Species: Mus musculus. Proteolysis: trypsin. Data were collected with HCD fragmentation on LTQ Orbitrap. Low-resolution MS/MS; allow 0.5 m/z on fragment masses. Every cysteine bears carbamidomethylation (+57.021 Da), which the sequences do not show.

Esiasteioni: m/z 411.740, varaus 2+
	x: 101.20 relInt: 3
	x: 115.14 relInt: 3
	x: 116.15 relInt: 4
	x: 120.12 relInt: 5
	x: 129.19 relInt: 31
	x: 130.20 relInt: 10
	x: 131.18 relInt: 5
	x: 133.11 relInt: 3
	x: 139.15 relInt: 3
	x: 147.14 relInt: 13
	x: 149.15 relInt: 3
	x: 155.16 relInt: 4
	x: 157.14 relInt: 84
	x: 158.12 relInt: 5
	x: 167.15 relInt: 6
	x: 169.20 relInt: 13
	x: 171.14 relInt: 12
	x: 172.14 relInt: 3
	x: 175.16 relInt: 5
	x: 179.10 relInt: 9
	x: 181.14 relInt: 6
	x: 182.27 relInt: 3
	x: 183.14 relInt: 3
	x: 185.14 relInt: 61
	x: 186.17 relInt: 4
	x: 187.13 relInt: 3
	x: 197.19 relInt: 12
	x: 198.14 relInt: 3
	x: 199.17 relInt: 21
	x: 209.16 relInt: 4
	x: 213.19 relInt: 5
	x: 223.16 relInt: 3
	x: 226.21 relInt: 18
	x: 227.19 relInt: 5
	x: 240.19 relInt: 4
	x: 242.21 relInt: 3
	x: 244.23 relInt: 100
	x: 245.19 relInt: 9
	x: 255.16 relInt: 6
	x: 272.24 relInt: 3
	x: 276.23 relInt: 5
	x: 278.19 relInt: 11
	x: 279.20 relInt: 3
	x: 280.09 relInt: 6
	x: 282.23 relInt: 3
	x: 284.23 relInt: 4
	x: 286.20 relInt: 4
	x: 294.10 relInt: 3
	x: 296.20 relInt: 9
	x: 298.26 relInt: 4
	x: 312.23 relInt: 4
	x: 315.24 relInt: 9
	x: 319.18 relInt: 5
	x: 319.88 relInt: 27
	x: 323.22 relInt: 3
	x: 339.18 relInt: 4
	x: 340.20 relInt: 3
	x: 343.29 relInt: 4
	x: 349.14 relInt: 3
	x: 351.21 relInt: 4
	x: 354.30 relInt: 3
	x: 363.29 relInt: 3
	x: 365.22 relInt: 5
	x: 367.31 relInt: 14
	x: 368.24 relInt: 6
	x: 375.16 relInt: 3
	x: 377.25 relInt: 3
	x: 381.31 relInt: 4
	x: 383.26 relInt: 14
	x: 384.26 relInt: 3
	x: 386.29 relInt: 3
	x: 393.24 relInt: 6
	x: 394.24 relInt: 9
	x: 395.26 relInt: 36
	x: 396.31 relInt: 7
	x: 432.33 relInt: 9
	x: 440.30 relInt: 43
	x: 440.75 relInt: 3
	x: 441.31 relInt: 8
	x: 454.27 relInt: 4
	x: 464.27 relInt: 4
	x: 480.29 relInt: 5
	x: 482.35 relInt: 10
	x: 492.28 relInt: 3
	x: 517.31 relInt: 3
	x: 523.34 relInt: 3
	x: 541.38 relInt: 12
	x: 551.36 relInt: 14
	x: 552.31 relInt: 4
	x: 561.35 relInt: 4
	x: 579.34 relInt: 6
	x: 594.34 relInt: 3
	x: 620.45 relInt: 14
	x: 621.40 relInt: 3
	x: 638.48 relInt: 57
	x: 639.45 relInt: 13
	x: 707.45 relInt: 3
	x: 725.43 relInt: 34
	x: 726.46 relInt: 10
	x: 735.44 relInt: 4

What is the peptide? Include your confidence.
PSPTPVPK
Match confidence: 0.99

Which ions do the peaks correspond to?
244.23 -> y2, 157.14 -> a2, 185.14 -> b2, 638.48 -> y6, 440.30 -> y4, 725.43 -> y7, 129.19 -> y1-H2O, 319.88 -> y6^2, 226.21 -> y2-H2O, 551.36 -> a6, 383.26 -> b4, 620.45 -> y6-H2O, 147.14 -> y1, 639.45 -> y6 M+1, 541.38 -> y5, 726.46 -> y7 M+1, 579.34 -> b6, 167.15 -> b2-H2O, 365.22 -> b4-H2O, 480.29 -> b5, 561.35 -> b6-H2O, 343.29 -> y3, 707.45 -> y7-H2O, 282.23 -> b3, 384.26 -> b4 M+1, 523.34 -> y5-H2O

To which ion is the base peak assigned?
The annotation at m/z 244.23 is y2, which stands for the last 2 residues (PK), charge 1+.

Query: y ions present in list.
y1, y2, y3, y4, y5, y6 and y7.

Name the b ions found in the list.
b2, b3, b4, b5 and b6.

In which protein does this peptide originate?
Serine/arginine repetitive matrix protein 2 (Srrm2, Q8BTI8), residues 2534 to 2541.